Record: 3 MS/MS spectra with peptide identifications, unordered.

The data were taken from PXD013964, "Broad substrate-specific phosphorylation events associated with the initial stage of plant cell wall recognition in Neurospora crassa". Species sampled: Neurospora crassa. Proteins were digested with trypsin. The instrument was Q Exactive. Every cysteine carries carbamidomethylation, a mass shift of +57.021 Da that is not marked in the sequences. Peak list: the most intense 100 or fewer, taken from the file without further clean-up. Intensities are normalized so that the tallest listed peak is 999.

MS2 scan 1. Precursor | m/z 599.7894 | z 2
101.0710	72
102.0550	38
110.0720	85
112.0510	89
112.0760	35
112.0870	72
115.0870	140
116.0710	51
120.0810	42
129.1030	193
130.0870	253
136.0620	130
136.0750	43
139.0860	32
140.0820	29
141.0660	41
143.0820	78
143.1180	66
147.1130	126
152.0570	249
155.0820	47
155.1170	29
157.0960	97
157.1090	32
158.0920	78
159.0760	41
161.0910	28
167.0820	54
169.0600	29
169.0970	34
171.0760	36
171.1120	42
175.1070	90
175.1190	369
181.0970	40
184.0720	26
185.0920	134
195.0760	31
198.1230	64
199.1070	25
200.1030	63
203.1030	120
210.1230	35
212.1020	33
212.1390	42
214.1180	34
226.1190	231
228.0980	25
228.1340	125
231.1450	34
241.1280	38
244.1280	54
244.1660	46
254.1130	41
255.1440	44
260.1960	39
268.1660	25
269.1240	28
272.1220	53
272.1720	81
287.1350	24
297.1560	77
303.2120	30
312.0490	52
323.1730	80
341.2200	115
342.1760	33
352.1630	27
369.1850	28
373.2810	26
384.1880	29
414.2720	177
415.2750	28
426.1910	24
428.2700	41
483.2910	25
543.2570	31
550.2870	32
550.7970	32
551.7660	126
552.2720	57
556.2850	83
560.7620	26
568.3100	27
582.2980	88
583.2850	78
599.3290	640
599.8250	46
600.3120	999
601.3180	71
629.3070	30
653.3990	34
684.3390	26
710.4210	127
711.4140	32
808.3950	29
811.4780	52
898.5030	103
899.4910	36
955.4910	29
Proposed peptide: TTSTGGLS[Phospho]PGLK [firm, 99%]
Mods: phosphorylation on S8; Formula: C47H84N13O21P; Error: +0.0 ppm; Intensity explained: 21%; Taxon: Neurospora crassa
Peaks accounted for: 147.1130 -> y1 | 260.1960 -> y2 | 414.2720 -> y4 | 808.3950 -> y8 | 203.1030 -> b2 | 129.1030 -> y1-18 | 130.0870 -> y1-17 | 483.2910 -> y5-98 | 653.3990 -> y7-98 | 710.4210 -> y8-98 | 898.5030 -> y10-98 | 185.0920 -> b2-18 | 272.1220 -> b3-18 | 175.1070 -> a2 | 550.7970 -> p-98(2+) | 228.1340 -> GGL internal | 268.1660 -> PGL internal | 415.2750 -> y4 iso1

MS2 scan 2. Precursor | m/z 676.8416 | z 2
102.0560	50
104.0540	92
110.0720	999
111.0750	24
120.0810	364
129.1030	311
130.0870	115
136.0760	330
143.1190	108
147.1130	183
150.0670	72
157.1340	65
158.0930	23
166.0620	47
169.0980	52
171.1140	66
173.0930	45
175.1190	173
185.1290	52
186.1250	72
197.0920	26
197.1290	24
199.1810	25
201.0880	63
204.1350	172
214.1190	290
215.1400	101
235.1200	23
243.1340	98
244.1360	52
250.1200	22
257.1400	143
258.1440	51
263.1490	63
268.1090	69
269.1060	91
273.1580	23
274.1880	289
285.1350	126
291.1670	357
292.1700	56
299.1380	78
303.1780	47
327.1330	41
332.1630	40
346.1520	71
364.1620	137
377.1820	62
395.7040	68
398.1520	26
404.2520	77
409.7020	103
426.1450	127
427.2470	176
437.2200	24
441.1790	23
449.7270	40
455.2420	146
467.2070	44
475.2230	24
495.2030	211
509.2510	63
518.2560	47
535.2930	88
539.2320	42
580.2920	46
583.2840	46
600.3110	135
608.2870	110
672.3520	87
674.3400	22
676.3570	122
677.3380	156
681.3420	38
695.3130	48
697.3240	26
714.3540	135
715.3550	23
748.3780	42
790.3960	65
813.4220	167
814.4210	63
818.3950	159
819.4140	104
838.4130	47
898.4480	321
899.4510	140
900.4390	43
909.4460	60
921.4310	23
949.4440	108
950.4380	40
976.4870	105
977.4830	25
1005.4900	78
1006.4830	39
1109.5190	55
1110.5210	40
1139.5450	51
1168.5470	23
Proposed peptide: GLFHPEHMISGK [firm, 99%]
Mods: none; Formula: C61H93N17O16S; Error: -1.5 ppm; Intensity explained: 57%; Taxon: Neurospora crassa
Peaks accounted for: 147.1130 -> y1 | 204.1350 -> y2 | 291.1670 -> y3 | 404.2520 -> y4 | 535.2930 -> y5 | 672.3520 -> y6 | 898.4480 -> y8 | 449.7270 -> y8(2+) | 518.2560 -> y9(2+) | 171.1140 -> b2 | 455.2420 -> b4 | 681.3420 -> b6 | 818.3950 -> b7 | 409.7020 -> b7(2+) | 949.4440 -> b8 | 475.2230 -> b8(2+) | 129.1030 -> y1-18 | 130.0870 -> y1-17 | 186.1250 -> y2-18 | 273.1580 -> y3-18 | 509.2510 -> y9-18(2+) | 583.2840 -> y10-17(2+) | 143.1190 -> a2 | 427.2470 -> a4 | 235.1200 -> HP internal | 257.1400 -> FH-28 internal | 258.1440 -> ISG internal | 269.1060 -> HM internal | 285.1350 -> FH internal | 332.1630 -> MIS internal | 346.1520 -> HPE-18 internal | 364.1620 -> HPE internal | 398.1520 -> EHM internal | 495.2030 -> PEHM internal | 608.2870 -> PEHMI internal | 102.0560 -> immonium E | 104.0540 -> immonium M | 110.0720 -> immonium H | 120.0810 -> immonium F | 111.0750 -> immonium H iso1 | 292.1700 -> y3 iso1 | 899.4510 -> y8 iso1

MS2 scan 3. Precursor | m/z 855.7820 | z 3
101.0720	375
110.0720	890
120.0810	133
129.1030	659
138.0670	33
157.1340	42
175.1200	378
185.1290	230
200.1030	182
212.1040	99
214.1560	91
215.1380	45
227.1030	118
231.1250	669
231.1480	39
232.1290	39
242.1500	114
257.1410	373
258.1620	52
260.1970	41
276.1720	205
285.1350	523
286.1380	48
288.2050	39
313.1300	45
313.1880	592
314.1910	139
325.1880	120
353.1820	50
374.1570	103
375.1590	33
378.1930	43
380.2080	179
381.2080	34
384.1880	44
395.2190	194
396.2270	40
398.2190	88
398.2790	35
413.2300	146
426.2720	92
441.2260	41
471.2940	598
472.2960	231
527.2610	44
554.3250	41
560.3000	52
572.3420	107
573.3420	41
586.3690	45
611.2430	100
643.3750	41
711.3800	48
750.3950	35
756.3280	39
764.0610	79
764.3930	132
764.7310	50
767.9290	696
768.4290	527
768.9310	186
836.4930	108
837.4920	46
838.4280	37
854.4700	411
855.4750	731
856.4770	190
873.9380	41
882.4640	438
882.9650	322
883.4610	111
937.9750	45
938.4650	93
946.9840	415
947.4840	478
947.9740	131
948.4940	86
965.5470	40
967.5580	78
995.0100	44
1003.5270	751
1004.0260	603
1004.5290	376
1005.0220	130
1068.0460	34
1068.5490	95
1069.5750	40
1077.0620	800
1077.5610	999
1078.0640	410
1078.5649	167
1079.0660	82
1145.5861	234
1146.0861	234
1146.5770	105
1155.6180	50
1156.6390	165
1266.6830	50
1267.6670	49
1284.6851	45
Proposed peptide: FKHFIEGGDLGNREEHINALIR [firm, 99%]
Mods: none; Formula: C114H177N35O33; Error: -0.2 ppm; Intensity explained: 61%; Taxon: Neurospora crassa
Peaks accounted for: 175.1200 -> y1 | 288.2050 -> y2 | 586.3690 -> y5 | 965.5470 -> y8 | 711.3800 -> y12(2+) | 767.9290 -> y13(2+) | 882.4640 -> y16(2+) | 946.9840 -> y17(2+) | 1003.5270 -> y18(2+) | 1077.0620 -> y19(2+) | 1145.5861 -> y20(2+) | 764.0610 -> y20(3+) | 276.1720 -> b2 | 413.2300 -> b3 | 560.3000 -> b4 | 937.9750 -> y17-18(2+) | 938.4650 -> y17-17(2+) | 995.0100 -> y18-17(2+) | 1068.0460 -> y19-18(2+) | 1068.5490 -> y19-17(2+) | 258.1620 -> b2-18 | 395.2190 -> b3-18 | 157.1340 -> AL-28 internal | 185.1290 -> AL internal | 257.1410 -> HF-28 internal | 285.1350 -> HF internal | 286.1380 -> GDL internal | 398.2190 -> HFI internal | 527.2610 -> HFIE internal | 110.0720 -> immonium H | 120.0810 -> immonium F | 764.3930 -> y20(3+) iso1 | 764.7310 -> y20(3+) iso2 | 768.4290 -> y13(2+) iso1 | 768.9310 -> y13(2+) iso2 | 882.9650 -> y16(2+) iso1 | 883.4610 -> y16(2+) iso2 | 947.4840 -> y17(2+) iso1 | 1004.0260 -> y18(2+) iso1 | 1004.5290 -> y18(2+) iso2 | 1005.0220 -> y18(2+) iso3 | 1077.5610 -> y19(2+) iso1 | 1078.0640 -> y19(2+) iso2 | 1078.5649 -> y19(2+) iso3 | 1146.0861 -> y20(2+) iso1